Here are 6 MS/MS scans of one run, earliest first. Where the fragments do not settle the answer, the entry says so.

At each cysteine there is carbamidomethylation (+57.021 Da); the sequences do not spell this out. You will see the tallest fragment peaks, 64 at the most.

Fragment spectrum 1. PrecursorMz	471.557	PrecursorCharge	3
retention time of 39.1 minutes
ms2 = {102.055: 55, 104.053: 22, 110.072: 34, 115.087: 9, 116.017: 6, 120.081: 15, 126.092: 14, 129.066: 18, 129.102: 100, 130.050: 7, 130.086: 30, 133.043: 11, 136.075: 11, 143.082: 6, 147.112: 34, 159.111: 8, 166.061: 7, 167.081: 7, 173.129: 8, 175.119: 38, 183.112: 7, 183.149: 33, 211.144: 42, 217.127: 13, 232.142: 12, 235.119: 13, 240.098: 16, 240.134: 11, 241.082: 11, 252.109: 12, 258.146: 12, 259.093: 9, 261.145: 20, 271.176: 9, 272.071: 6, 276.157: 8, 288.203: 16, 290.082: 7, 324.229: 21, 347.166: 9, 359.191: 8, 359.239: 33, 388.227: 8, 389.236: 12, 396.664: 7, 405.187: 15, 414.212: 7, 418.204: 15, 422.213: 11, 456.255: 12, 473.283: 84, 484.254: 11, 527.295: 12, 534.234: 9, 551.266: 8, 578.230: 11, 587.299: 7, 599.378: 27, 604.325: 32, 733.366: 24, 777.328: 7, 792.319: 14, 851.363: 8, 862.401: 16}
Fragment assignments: 102.055 (Imm-E); 104.053 (Imm-M); 110.072 (Imm-H); 143.082 (b2++); 175.119 (y1); 271.176 (y2-NH3); 288.203 (y2); 359.239 (y3); 396.664 (b6-NH3++); 405.187 (b3-NH3); 422.213 (b3); 456.255 (y4-NH3); 473.283 (y4); 534.234 (b4-NH3); 551.266 (b4); 587.299 (y5-NH3); 604.325 (y5); 733.366 (y6); 792.319 (b6-NH3); 862.401 (y7)
Rank 1: (+42.01)-KNHEEEMNALR
Match probability: 55%
Competing matches: K(+42.01)NHEEEMNALR - 20%
These differ only in where the modification sits.

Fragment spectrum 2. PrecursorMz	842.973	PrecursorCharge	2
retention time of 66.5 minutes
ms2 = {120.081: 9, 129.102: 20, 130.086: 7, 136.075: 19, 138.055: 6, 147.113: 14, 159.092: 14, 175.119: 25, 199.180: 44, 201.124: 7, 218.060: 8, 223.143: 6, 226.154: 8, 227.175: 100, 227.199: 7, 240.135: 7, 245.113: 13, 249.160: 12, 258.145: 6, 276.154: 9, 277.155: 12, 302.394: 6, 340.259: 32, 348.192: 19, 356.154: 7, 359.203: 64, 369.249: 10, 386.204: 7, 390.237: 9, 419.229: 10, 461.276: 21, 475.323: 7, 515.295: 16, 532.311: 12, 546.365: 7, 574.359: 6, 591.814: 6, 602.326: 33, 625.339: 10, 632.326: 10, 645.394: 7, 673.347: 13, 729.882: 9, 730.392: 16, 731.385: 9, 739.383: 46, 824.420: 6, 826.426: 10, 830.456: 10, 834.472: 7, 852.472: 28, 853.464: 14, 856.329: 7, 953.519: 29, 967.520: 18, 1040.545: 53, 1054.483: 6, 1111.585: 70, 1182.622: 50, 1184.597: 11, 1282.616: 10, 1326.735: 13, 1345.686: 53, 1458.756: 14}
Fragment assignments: 136.075 (Imm-Y); 175.119 (y1); 199.180 (a2); 201.124 (internal SI); 227.175 (b2); 249.160 (internal IY-CO); 277.155 (internal IY); 340.259 (b3); 359.203 (y3); 390.237 (internal LIY); 515.295 (y5); 591.814 (y12++); 673.347 (y13++); 729.882 (y14++); 967.520 (y9); 1182.622 (y12); 1326.735 (b13); 1345.686 (y13); 1458.756 (y14)
Rank 1: LLIYGASILED(-18.01)GVPSR
Match probability: 25%
Competing matches: LLIYGASILE(-18.01)DGVPSR - 10%
These differ only in where the modification sits.

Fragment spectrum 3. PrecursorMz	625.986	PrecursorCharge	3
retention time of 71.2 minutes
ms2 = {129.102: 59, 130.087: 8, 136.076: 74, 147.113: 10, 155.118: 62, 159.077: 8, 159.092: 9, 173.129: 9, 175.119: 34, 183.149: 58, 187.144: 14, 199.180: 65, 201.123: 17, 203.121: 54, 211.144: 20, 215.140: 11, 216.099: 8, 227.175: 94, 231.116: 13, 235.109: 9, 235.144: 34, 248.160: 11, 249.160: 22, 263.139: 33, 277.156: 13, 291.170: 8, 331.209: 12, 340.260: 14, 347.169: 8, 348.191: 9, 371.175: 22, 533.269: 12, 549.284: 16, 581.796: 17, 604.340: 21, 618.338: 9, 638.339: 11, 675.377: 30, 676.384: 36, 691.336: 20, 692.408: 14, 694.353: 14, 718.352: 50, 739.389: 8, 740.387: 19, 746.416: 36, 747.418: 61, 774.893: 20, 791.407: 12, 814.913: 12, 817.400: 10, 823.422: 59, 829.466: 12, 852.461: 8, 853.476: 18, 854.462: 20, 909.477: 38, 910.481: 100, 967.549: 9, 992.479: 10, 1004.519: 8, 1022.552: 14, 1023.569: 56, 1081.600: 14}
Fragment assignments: -
Rank 1: none found

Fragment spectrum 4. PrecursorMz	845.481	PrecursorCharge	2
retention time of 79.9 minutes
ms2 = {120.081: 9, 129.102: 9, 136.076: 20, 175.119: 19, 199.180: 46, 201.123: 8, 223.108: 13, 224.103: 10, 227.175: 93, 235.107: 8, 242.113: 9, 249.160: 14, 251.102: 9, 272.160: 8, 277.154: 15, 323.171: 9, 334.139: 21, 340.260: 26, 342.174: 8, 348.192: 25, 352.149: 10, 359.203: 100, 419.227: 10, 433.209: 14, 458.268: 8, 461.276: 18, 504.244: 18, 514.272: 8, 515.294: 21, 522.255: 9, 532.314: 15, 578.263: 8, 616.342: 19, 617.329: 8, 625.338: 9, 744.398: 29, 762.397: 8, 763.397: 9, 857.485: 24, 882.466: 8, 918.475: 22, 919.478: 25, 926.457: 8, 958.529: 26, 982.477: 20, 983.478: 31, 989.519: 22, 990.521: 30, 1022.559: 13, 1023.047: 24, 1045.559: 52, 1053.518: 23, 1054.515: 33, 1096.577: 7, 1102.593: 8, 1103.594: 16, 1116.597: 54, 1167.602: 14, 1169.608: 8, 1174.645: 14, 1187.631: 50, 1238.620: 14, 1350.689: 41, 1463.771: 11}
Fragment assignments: -
Rank 1: unidentified

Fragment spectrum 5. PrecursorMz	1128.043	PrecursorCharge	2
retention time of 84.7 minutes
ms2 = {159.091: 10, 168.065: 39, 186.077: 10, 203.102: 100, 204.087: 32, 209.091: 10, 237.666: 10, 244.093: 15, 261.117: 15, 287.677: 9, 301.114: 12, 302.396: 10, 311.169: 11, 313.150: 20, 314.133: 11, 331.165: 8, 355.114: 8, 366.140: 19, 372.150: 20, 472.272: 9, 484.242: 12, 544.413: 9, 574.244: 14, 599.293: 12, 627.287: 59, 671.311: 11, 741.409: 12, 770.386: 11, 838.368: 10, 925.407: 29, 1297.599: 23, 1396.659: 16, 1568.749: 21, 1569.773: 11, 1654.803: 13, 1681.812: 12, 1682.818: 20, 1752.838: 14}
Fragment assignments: 203.102 (y2); 244.093 (internal DQ); 301.114 (internal GDQ); 311.169 (internal VPN); 313.150 (y3-H2O); 314.133 (y3-NH3); 331.165 (y3); 372.150 (internal AGDQ); 574.244 (y6); 599.293 (a6); 627.287 (b6); 671.311 (internal PNSPFQ); 838.368 (b8); 925.407 (b9); 1297.599 (b12); 1396.659 (b13); 1568.749 (b15); 1681.812 (b16); 1682.818 (b16 13C); 1752.838 (b17)
Rank 1: FGGEHVPNSPFQVTALAGDQPS
Match probability: 90%
Molecular formula: C100H147N27O33 | Organism: Homo sapiens | Residues the ladder does not order: F1-V6, P7-N8, P10-Q12, T14-A15, G18-D19, P21-S22

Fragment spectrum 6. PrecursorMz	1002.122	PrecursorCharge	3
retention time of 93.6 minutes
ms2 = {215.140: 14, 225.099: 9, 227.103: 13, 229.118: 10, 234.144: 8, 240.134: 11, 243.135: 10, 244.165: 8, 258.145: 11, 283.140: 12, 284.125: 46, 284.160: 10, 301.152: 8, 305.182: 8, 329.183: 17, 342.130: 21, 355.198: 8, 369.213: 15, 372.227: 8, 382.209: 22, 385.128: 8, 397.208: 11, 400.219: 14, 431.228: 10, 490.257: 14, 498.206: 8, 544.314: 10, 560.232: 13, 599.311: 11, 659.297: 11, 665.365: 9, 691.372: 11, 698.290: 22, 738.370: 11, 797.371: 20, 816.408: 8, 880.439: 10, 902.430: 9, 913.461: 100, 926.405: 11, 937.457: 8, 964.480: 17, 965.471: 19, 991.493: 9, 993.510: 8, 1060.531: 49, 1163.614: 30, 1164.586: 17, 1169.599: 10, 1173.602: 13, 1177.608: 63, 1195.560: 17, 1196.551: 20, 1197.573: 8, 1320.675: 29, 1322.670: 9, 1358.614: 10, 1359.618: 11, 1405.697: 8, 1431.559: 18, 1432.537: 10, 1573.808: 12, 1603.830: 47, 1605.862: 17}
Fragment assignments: 225.099 (b2); 234.144 (y2); 284.125 (internal PAD); 369.213 (internal PSLA); 385.128 (b3); 397.208 (internal PADL); 498.206 (b4); 698.290 (b6); 738.370 (y6); 797.371 (b7); 880.439 (y8); 926.405 (b8); 993.510 (y9); 1177.608 (y11); 1405.697 (y13); 1431.559 (b12); 1573.808 (y15)
Rank 1: SHCIAEVENDEM(+15.99)PADLPSLAADFVE(+14.02)SK
Match probability: 55%
Competing matches: SHCIAEVENDEM(+15.99)PADLPSLAAD(+14.02)FVESK - 30%
These differ only in where the modification sits.
Organism: Homo sapiens

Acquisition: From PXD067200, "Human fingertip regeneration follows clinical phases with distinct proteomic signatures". The sample was obtained from Homo sapiens. Sample details: material: wound fluid; clinical group: fingertip amputation wound; treatment: silicone finger cap. Protease for the digest: trypsin. Spectrometer: Q Exactive HF.